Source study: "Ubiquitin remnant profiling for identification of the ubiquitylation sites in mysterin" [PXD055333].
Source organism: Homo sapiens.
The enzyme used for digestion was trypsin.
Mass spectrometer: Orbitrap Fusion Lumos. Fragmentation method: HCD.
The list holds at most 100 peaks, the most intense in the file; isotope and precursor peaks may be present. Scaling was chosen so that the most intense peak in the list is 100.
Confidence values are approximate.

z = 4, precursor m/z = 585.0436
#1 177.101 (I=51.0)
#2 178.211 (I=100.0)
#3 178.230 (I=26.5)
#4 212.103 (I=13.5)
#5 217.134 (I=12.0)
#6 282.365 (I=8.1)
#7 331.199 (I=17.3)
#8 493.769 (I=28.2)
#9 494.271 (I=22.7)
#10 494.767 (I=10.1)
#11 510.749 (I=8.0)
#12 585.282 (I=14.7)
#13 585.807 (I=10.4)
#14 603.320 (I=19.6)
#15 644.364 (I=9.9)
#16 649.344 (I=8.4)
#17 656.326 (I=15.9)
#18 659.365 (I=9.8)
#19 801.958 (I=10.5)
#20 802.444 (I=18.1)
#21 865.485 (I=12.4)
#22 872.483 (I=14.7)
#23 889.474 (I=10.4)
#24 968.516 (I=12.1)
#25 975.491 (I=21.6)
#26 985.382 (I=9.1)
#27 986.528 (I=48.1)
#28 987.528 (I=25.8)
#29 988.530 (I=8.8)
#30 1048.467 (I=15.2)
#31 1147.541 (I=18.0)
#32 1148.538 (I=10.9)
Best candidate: GFGDPFSGKDPFVPSSAAK(gg)PSK (0.60)
Peaks accounted for: 177.101 (a(2)); 331.199 (y(3)); 493.769 (y(9)(2+)); 494.271 (y(9)(2+)+i); 802.444 (y(7)); 889.474 (y(8)); 968.516 (y(9)-H2O); 986.528 (y(9)); 987.528 (y(9)+i); 988.530 (y(9)+2i)